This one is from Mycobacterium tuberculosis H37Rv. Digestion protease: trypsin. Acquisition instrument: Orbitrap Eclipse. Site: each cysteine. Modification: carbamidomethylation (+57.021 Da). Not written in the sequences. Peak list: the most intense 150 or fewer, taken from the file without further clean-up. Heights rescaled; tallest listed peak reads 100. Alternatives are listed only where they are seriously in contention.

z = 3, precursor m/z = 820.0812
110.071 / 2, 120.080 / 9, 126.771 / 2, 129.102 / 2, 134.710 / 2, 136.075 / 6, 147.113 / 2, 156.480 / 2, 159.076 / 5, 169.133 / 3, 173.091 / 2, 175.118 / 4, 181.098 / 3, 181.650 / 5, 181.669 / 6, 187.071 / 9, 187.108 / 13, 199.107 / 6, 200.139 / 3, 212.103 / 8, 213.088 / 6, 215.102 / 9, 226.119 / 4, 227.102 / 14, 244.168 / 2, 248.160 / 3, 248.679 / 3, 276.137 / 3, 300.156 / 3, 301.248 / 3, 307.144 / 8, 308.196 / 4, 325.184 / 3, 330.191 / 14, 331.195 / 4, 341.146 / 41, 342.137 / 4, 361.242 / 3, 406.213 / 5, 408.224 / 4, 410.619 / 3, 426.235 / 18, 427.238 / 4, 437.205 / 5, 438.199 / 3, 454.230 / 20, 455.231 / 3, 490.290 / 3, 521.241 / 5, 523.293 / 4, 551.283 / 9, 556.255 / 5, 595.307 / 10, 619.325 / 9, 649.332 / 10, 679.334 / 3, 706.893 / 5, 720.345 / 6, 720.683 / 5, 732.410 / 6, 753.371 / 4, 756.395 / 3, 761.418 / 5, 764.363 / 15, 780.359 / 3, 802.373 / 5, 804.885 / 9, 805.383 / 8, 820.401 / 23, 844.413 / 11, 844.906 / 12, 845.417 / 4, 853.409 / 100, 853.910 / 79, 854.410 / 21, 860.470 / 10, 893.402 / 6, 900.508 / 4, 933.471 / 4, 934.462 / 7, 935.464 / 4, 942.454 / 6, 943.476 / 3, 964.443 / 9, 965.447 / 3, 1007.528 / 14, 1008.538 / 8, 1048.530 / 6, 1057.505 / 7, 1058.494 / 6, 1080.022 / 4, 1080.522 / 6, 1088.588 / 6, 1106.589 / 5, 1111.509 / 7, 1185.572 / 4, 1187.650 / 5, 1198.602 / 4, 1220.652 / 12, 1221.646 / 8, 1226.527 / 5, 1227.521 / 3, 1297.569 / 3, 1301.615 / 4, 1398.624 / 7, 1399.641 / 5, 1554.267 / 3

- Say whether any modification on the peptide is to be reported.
  No, none to report.

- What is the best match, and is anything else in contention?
  * DVMPNPVANNSVNVFQIEEITK, 0.99

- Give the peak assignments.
  120.08 imm(F), 129.10 y1-H2O, 147.11 y1, 187.11 a2, 215.10 b2, 248.16 y2, 361.24 y3, 490.29 y4, 619.33 y5, 732.41 y6, 753.37 b7, 860.47 y7, 1007.53 y8, 1008.54 y8 M+1, 1048.53 y19-NH3++, 1088.59 y9-H2O, 1106.59 y9, 1220.65 y10, 1221.65 y10 M+1
Likely co-fragmented peptide: DAIPENLPPLTADFAEDKDVCK/3 at m/z 820.07, with 187.07 b2, 300.16 b3, 307.14 y2, 406.21 y3, 521.24 y4, 649.33 y5, 764.36 y6, 893.40 y7, 964.44 y8, 1111.51 y9, 1226.53 y10, 1297.57 y11, 1398.62 y12